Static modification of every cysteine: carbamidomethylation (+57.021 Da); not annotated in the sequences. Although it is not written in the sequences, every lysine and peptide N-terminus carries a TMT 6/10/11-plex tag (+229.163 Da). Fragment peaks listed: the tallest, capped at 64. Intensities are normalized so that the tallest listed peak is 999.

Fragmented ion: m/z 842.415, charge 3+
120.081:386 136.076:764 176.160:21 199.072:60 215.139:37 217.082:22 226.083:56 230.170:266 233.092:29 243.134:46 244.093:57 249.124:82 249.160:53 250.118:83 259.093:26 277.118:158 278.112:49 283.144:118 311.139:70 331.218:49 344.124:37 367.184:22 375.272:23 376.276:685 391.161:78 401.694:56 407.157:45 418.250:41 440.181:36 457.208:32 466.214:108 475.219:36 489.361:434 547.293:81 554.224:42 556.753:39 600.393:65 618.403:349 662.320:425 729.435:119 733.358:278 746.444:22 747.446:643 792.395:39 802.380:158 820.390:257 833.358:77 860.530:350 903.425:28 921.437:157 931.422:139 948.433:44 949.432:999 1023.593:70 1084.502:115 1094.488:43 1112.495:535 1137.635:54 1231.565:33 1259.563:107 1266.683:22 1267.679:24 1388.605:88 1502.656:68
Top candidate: TSEDASEYFENYIEELK, probability 99%
Intensity explained: 93%
Cleavages seen: 16 of 16
From protein: Protein mono-ADP-ribosyltransferase PARP4 (PARP4, Q9UKK3)
Location: 207-223
Protein's organism: Homo sapiens
Neutral mass: 2524.223 Da
Order not fixed by the main ion series: none
Peak labels:
- F immonium, 120.081
- Y immonium, 136.076
- SE-H2O internal, 199.072
- IE-CO internal, 215.139
- SE internal, 217.082
- EN-H2O internal, 226.083
- cleaved tag, 230.170
- IE internal, 243.134
- EN internal, 244.093
- FE-CO internal, 249.124
- NY-CO internal, 250.118
- EE internal, 259.093
- FE internal, 277.118
- NY internal, 278.112
- YF-CO internal, 283.144
- YF internal, 311.139
- b1, 331.218
- y1, 376.276
- FEN internal, 391.161
- ENY internal, 407.157
- b2, 418.250
- EYF internal, 440.181
- y2, 489.361
- b3, 547.293
- YFEN internal, 554.224
- y3-H2O, 600.393
- y3, 618.403
- b4, 662.320
- y4-H2O, 729.435
- b5, 733.358
- y4, 747.446
- a6, 792.395
- b6-H2O, 802.380
- b6, 820.390
- y5, 860.530
- a7, 921.437
- b7-H2O, 931.422
- b7, 949.432
- y6, 1023.593
- a8, 1084.502
- b8-H2O, 1094.488
- b8, 1112.495
- y7, 1137.635
- a9, 1231.565
- b9, 1259.563
- y8, 1266.683
- y8 13C, 1267.679
- b10, 1388.605
- b11, 1502.656

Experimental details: The sample was taken from Homo sapiens. Sample conditions: material: lung tissue; clinical group: never-smoker lung adenocarcinoma without EGFR or ALK alteration; extract: tryptic peptides, high-pH reversed-phase fraction, global proteome; fraction: 16. The digesting enzyme was trypsin. These are HCD spectra acquired on Q Exactive.